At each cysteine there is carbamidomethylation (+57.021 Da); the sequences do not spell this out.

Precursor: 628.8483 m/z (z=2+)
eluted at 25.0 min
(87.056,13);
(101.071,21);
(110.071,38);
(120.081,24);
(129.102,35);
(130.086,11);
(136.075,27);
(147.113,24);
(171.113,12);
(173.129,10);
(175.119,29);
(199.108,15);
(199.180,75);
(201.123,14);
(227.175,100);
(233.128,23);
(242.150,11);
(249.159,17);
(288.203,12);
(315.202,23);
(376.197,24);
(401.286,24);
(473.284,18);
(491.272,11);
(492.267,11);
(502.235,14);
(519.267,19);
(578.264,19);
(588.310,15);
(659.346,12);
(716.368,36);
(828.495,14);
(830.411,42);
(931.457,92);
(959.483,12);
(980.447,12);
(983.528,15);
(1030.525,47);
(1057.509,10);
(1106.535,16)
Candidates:
1. LLVTNGADNALR: probable
Theoretical neutral mass: 1255.6884 Da | Precursor error: -5.1 ppm | Matched intensity: 52%
Annotation:
175.119 → y1
288.203 → y2
473.284 → y4
588.310 → y5
659.346 → y6
716.368 → y7
830.411 → y8
931.457 → y9
1030.525 → y10
227.175 → b2
199.180 → a2
173.129 → internal VT-28
201.123 → internal VT
87.056 → imm N

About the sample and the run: Origin (species): Homo sapiens. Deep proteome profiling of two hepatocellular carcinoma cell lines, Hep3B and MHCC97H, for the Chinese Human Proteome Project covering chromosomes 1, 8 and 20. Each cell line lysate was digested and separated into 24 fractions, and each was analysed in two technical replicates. Cells lysed in 8 M urea, 50 mM NH4HCO3 and 5 mM IAA; sequential Lys-C/trypsin in-solution digestion; C18 Sep-Pak cleanup; 24 fractions; LC-MS/MS on Q Exactive; Mascot search against Swiss-Prot. Fragment ions were generated by HCD.